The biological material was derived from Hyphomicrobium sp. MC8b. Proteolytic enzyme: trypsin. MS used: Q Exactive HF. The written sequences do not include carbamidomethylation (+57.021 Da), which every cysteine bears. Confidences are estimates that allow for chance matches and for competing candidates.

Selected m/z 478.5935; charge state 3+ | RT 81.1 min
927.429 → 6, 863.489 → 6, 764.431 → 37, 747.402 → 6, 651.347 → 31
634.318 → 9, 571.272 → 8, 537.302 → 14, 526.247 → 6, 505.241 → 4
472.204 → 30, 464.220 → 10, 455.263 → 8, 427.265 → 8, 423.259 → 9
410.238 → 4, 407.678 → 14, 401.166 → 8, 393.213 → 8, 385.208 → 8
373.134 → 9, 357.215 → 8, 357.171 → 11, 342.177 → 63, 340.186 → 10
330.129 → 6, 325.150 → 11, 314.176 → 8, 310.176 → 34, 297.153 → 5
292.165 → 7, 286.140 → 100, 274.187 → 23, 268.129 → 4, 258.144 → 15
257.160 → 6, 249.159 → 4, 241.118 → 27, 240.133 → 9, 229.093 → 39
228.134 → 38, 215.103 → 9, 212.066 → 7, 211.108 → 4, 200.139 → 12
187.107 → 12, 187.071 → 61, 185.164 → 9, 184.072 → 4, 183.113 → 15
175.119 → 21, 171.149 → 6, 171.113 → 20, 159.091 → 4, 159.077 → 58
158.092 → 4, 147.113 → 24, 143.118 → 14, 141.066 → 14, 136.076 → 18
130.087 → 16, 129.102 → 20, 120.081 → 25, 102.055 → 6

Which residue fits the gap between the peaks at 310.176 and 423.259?
The observed gap, 113.083, agrees with the residue mass of leucine or isoleucine (L/I), 113.084.

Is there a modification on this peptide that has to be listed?
No modification to report.

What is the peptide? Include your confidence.
DAVADVVLNNLYK (confidence 0.99)

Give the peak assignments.
y1-H2O+ = 129.102, y1-NH3+ = 130.087, immonium Y = 136.076, int(AV-CO) = 143.118, y1+ = 147.113, a2+ = 159.077, int(AV) = 171.113, b2+ = 187.071, int(DV-CO) = 187.107, int(LN-CO) = 200.139, int(DV) = 215.103, int(LN) = 228.134, int(NN) = 229.093, a3+ = 258.144, b3-H2O+ = 268.129, b3+ = 286.140, y2-H2O+ = 292.165, y2+ = 310.176, int(LNN) = 342.177, int(VADV) = 385.208, y3+ = 423.259, int(LNNL) = 455.263, b5+ = 472.204, int(NNLY) = 505.241, y4+ = 537.302, b6+ = 571.272, y5-NH3+ = 634.318, y5+ = 651.347, y6-NH3+ = 747.402, y6+ = 764.431

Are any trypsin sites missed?
None were missed.